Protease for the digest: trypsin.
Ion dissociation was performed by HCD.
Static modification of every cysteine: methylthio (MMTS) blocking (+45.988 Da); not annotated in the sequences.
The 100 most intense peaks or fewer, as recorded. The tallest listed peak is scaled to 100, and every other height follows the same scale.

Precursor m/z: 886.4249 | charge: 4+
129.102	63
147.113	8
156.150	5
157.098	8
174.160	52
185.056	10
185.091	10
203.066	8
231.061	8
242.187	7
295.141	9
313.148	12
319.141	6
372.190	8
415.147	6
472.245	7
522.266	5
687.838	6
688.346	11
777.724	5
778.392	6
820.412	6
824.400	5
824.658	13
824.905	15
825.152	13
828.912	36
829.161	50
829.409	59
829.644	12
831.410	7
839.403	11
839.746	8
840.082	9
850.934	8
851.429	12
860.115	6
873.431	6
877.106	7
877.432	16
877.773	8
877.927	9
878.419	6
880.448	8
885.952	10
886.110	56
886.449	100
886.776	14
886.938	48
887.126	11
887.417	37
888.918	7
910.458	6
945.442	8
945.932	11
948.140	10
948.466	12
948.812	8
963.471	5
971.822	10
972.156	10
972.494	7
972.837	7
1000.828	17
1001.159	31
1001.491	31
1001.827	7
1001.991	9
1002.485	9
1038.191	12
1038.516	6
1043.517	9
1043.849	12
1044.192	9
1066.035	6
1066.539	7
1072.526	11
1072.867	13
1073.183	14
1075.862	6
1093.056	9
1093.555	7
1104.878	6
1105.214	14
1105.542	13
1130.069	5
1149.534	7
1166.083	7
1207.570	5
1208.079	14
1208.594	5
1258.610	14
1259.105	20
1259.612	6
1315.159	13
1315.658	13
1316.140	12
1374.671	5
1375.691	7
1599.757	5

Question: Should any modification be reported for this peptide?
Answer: None to report.

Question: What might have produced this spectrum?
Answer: DDPSQSANVLGEAQKLNDSQAPKADAQQNNFNK [confident, 99%]

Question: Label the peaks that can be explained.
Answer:
- 147.113: y1
- 522.266: y4
- 963.471: y8
- 1149.534: y10
- 1374.671: y12
- 687.838: y12++
- 945.442: y17++
- 1066.035: y19++
- 1130.069: y20++
- 820.412: y22+++
- 1258.610: y23++
- 839.403: y23+++
- 1315.159: y24++
- 877.106: y24+++
- 948.140: y26+++
- 971.822: y27+++
- 1000.828: y28+++
- 1043.517: y29+++
- 1072.526: y30+++
- 1104.878: y31+++
- 828.912: y31++++
- 231.061: b2
- 415.147: b4
- 129.102: y1-H2O
- 778.392: y14-H2O++
- 1599.757: y30-NH3++
- 203.066: a2
- 295.141: int. PSQ-H2O
- 313.148: int. PSQ
- 372.190: int. SANV
- 829.161: y31++++ M+1
- 829.409: y31++++ M+2
- 948.466: y26+++ M+1
- 972.156: y27+++ M+1
- 972.494: y27+++ M+2
- 972.837: y27+++ M+3
- 1001.159: y28+++ M+1
- 1001.491: y28+++ M+2
- 1001.827: y28+++ M+3
- 1043.849: y29+++ M+1
- 1044.192: y29+++ M+2
- 1066.539: y19++ M+1
- 1072.867: y30+++ M+1
- 1105.214: y31+++ M+1
- 1105.542: y31+++ M+2
- 1259.105: y23++ M+1
- 1259.612: y23++ M+2
- 1315.658: y24++ M+1